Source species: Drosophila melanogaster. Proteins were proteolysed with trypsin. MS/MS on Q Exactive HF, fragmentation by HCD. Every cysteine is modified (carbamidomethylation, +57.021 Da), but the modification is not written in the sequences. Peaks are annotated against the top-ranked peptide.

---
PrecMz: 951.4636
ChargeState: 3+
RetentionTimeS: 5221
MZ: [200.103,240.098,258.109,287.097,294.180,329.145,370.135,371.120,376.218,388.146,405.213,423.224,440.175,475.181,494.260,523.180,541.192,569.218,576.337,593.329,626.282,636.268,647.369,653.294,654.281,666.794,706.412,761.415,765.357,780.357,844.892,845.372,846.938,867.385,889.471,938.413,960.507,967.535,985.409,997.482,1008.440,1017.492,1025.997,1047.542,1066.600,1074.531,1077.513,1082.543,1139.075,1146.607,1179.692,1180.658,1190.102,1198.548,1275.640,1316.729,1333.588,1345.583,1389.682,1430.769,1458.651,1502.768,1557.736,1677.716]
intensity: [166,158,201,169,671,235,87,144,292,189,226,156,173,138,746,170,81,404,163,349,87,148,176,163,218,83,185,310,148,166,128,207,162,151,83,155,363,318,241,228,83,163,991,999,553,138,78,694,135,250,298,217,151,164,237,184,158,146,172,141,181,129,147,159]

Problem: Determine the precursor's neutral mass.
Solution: Applying (m/z − 1.00728) × 3 yields 2851.369 Da.

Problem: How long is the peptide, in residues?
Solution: A total of 26 residues.

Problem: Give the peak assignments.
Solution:
- 287.10: int. NGD
- 294.18: y2
- 388.15: int. TNGD
- 405.21: y3-H2O
- 423.22: y3
- 475.18: b5
- 494.26: y4
- 593.33: y5
- 706.41: y6
- 846.94: y14²⁺
- 967.54: y8
- 997.48: y17²⁺
- 1017.49: y18-NH3²⁺
- 1026.00: y18²⁺
- 1066.60: y9
- 1082.54: y19²⁺
- 1139.08: y20²⁺
- 1179.69: y10
- 1275.64: y23²⁺
- 1316.73: y11
- 1430.77: y12

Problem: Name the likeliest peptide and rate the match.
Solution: STNGDTLLGGEDFDNHIVNFLVAEFK
Assignment confidence: very strong
Probably co-isolated: QAEQELADAHEQLNEVSAQNASISAAK (3+), giving b2 200.10, b3 329.15, y4 376.22, y6 576.34, y7 647.37, y8 761.42, y9 889.47, y10 960.51, y11 1047.54, y12 1146.61